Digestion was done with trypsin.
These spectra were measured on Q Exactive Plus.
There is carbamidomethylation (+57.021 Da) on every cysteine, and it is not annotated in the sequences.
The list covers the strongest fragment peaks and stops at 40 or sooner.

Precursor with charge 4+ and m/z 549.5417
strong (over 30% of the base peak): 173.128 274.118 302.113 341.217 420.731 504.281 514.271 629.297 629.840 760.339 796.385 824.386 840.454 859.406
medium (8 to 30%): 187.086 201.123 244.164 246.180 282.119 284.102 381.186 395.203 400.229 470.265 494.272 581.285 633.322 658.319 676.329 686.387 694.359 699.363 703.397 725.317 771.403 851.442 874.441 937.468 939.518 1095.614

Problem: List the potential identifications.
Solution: VGSHITGGDLYGVVHENTLVK (confidence 0.99)

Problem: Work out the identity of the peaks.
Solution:
246.180	y2
282.119	internal GSH
381.186	b4
395.203	internal GSHI
420.731	y7++
470.265	y8++
494.272	b5
629.840	y11++
686.387	y12++
699.363	y20+++
703.397	y6
824.386	b9
840.454	y7
851.442	y16++
859.406	b17-H2O++
937.468	b10
939.518	y8
1095.614	y10
Likely co-fragmented peptide: DWYEYPPK [z=2] - y2 244.164, b2 302.113, y3 341.217, y4 504.281, y5 633.322, y6 796.385